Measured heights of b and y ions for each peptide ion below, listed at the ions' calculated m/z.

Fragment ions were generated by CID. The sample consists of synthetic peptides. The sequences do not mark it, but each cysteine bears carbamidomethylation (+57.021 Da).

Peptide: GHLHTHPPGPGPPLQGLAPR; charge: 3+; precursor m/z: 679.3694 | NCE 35
195.088	4	b2+
272.172	4	y2+
308.172	17	b3+
343.209	4	y3+
390.699	3	b7++
426.259	3	y8++
445.231	8	b4+
456.293	3	y4+
467.736	8	b9++
474.785	23	y9++
503.296	4	y10++
513.314	11	y5+
516.262	1	b10++
544.773	17	b11++
546.278	7	b5+
551.822	18	y11++
580.333	23	y12++
593.299	7	b12++
628.859	54	y13++
641.373	10	y6+
683.337	4	b6+
698.368	3	b14++
745.915	17	y15++
754.457	3	y7+
762.397	13	b15++
780.390	4	b7+
790.908	3	b16++
796.439	32	y16++
847.450	3	b17++
851.510	21	y8+
864.968	100	y17++
882.968	3	b18++
921.510	85	y18++
931.495	1	b19++
934.464	7	b9+
948.562	23	y9+
1005.584	7	y10+
1088.538	7	b11+
1102.637	10	y11+
1159.658	7	y12+
1256.711	4	y13+
1353.764	7	y14+

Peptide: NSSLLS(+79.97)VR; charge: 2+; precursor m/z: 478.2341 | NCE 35
175.119	11	y1+
202.082	47	b2+
274.187	15	y2+
289.114	8	b3+
334.181	2	y5++
377.697	5	y6++
402.198	18	b4+
421.213	17	y7++
441.186	63	y3+
515.282	19	b5+
554.270	68	y4+
667.354	37	y5+
754.386	100	y6+
781.349	3	b7+
841.418	4	y7+

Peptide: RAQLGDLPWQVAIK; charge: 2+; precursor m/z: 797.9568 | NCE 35
228.146	1	b2+
260.197	2	y2+
331.234	11	y3+
356.204	7	b3+
377.714	1	b7++
426.240	9	b8++
430.302	7	y4+
469.288	7	b4+
477.792	3	y8++
519.280	8	b9++
526.310	6	b5+
558.361	7	y5+
563.816	13	y10++
583.309	40	b10++
620.358	9	y11++
632.844	68	b11++
641.337	100	b6+
668.362	41	b12++
684.388	4	y12++
719.906	6	y13++
724.904	9	b13++
744.440	15	y6+
754.421	68	b7+
841.493	19	y7+
851.473	5	b8+
954.577	63	y8+
1037.553	21	b9+
1069.604	11	y9+
1126.625	6	y10+
1165.611	22	b10+
1239.710	17	y11+
1264.680	24	b11+
1335.717	38	b12+
1367.768	4	y12+
1438.805	2	y13+
1448.801	25	b13+

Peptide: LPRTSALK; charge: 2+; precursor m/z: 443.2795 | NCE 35
147.113	19	y1+
260.197	7	y2+
313.685	2	b6++
331.234	2	y3+
338.211	3	y6++
367.245	3	b3+
370.227	1	b7++
386.737	29	y7++
418.266	2	y4+
519.314	3	y5+
555.325	3	b5+
626.362	39	b6+
675.415	2	y6+
739.446	100	b7+
772.468	5	y7+

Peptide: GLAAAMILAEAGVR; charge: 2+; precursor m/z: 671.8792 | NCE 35
242.150	2	b3+
274.187	16	y2+
313.187	5	b4+
331.209	39	y3+
358.208	2	y7++
384.224	16	b5+
402.246	52	y4+
414.751	2	y8++
480.271	4	y9++
515.265	34	b6+
515.789	10	y10++
531.289	78	y5+
551.308	3	y11++
586.826	16	y12++
602.326	100	y6+
628.349	58	b7+
643.368	26	y13++
715.410	57	y7+
741.433	78	b8+
812.470	59	b9+
828.494	37	y8+
941.512	41	b10+
959.534	29	y9+
1012.550	49	b11+
1030.571	12	y10+
1069.571	22	b12+
1101.609	5	y11+
1168.639	24	b13+
1172.646	1	y12+

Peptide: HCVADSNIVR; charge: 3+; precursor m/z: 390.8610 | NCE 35
175.119	29	y1+
194.139	6	y3++
234.605	33	b4++
251.161	6	y4++
274.187	100	y2+
292.118	12	b5++
294.677	12	y5++
335.634	16	b6++
352.190	12	y6++
387.271	4	y3+
397.165	20	b3+
449.198	41	b8++
468.202	22	b4+
498.732	12	b9++
501.314	14	y4+
583.229	20	b5+
588.346	4	y5+
670.261	4	b6+
703.373	6	y6+
784.304	20	b7+

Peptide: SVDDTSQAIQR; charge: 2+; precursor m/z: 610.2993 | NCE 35
175.119	6	y1+
187.108	11	b2+
302.135	11	b3+
303.178	77	y2+
402.222	3	y7++
416.262	49	y3+
417.162	24	b4+
487.299	70	y4+
517.249	47	y9++
518.209	42	b5+
566.783	3	y10++
615.357	8	y5+
702.389	70	y6+
733.300	25	b7+
803.437	31	y7+
804.337	35	b8+
917.421	40	b9+
918.464	42	y8+
1033.491	100	y9+
1045.480	36	b10+

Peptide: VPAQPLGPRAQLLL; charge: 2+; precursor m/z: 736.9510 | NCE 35
245.186	1	y2+
268.166	3	b3+
358.270	1	y3+
396.224	18	b4+
405.763	1	y7++
486.329	1	y4+
490.816	2	y9++
493.277	4	b5+
494.290	4	b10++
539.343	8	y10++
557.366	4	y5+
558.320	8	b11++
603.372	5	y11++
606.361	20	b6+
614.862	28	b12++
638.890	5	y12++
663.382	14	b7+
671.404	48	b13++
687.417	50	y13++
713.467	3	y6+
760.435	1	b8+
810.520	13	y7+
867.541	21	y8+
916.536	4	b9+
980.625	8	y9+
987.573	4	b10+
1077.678	100	y10+
1115.632	4	b11+
1205.736	5	y11+
1228.716	6	b12+
1276.774	8	y12+